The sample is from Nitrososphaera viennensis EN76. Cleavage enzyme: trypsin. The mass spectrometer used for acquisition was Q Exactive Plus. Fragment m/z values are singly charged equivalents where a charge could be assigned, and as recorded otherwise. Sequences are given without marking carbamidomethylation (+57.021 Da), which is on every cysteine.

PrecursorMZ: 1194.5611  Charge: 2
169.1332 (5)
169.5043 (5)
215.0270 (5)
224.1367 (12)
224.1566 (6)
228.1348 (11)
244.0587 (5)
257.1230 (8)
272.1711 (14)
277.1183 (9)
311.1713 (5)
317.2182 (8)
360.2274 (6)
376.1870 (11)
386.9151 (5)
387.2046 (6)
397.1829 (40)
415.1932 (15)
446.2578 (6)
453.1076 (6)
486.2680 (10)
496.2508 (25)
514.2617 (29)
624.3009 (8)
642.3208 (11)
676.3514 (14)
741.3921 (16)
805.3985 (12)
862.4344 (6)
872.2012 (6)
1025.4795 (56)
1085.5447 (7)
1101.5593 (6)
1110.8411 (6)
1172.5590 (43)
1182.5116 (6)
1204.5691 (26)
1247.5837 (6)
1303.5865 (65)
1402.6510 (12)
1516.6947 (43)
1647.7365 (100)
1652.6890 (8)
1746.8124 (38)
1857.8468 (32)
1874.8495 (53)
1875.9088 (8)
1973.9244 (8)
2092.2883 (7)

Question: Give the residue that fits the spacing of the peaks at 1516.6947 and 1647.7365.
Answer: Taking the difference yields 131.0418, in agreement with methionine (M), residue mass 131.0405.

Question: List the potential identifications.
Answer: GAAGSAVQVMNVMFGYEETEGLK (near certain)

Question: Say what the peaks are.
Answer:
y3 317.2182
y4 446.2578
y6 676.3514
y7 805.3985
y9 1025.4795
y10 1172.5590
y11 1303.5865
y12 1402.6510
y13 1516.6947
y14 1647.7365
y15 1746.8124
y16 1874.8495
y17 1973.9244
b4 257.1230
b6 415.1932
b7 514.2617
b8 642.3208
b9 741.3921
b12 1085.5447
y16-NH3 1857.8468
b6-H2O 397.1829
b7-H2O 496.2508
b8-H2O 624.3009
a7 486.2680
VQ internal 228.1348

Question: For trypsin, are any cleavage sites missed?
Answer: No missed cleavages.